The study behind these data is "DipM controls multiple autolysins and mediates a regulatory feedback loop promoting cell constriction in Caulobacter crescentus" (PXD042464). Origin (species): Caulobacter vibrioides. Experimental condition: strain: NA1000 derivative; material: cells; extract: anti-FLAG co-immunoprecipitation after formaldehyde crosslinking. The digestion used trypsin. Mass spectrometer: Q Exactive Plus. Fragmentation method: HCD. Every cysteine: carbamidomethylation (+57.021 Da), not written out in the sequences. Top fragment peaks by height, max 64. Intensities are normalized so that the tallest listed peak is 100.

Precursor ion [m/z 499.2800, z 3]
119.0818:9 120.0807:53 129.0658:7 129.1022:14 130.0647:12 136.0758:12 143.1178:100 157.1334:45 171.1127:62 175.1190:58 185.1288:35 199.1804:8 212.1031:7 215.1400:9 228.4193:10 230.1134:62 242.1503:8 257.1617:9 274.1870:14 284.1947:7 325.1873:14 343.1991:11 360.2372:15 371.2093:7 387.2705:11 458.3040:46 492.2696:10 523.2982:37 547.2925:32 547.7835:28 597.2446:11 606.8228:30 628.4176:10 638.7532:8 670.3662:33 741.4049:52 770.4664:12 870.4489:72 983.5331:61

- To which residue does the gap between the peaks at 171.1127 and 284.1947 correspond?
  The gap amounts to 113.0820; the matching residue is leucine or isoleucine (L/I) at residue mass 113.0841.

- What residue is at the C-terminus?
  Arginine, symbol R.

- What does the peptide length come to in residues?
  A total of 13 residues.

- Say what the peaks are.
  a2: 143.1178
y7: 870.4489
b2: 171.1127
internal-TQ: 230.1134
y8: 983.5331
y1: 175.1190
imm. F: 120.0807
y6: 741.4049
internal-AL-CO: 157.1334
y4: 523.2982
internal-AL: 185.1288
y5: 670.3662
y9-H2O++: 547.2925
y10++: 606.8228
y9-NH3++: 547.7835
y3: 360.2372
internal-LTQ-H2O: 325.1873
imm. Y: 136.0758
internal-LTQ: 343.1991
y8++: 492.2696
internal-LT: 215.1400
internal-QL: 242.1503
y6++: 371.2093
internal-TQ-H2O: 212.1031
b3: 284.1947

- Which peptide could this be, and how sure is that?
  VALTQLEAFYGKR
Probability: 99%

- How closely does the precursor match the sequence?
  theoretical_mz=499.2804; error=-0.9 ppm.

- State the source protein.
  Chitooligosaccharide deacetylase (CCNA_01180, A0A0H3C7H9), residues 167 to 179.

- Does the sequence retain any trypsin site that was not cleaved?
  The peptide has 1, after K12.